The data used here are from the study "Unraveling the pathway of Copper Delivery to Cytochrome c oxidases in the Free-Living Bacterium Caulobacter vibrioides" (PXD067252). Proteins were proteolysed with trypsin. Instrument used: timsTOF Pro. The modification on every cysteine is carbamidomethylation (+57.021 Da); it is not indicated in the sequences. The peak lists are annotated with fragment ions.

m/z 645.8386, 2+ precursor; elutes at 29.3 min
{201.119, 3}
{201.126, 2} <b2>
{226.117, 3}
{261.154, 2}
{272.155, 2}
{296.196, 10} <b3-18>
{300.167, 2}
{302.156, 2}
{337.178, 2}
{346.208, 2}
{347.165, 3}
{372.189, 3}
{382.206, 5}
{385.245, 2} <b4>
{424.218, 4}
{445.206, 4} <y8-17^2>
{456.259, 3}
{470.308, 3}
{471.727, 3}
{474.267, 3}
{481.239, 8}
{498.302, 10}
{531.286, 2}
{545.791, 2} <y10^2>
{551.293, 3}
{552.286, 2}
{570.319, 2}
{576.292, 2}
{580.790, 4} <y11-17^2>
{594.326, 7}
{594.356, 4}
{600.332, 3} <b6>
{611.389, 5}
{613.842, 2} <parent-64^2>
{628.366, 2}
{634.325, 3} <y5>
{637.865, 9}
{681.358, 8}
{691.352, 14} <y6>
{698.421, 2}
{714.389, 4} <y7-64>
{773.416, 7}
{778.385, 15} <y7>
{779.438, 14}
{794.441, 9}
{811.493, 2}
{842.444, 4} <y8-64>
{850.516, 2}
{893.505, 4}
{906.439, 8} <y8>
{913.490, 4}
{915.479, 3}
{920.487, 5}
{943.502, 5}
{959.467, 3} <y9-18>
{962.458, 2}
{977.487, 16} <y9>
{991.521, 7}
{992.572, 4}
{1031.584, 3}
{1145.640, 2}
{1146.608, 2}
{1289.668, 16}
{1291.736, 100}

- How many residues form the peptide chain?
  The peptide has 12 residues.

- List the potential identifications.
  LSLAQSGLM[Oxidation]QAR (0.90)
Probable co-eluting peptide: KGNVVLSLGYNK, charge 2, m/z 646.37; its peaks: y2 261.15, b3 300.17, y3 424.22, y4 481.24, b5 498.30, y5 594.33, b6 611.39, y6 681.36, b7 698.42, y7 794.44, y8 893.51, y9 992.57, b10 1031.58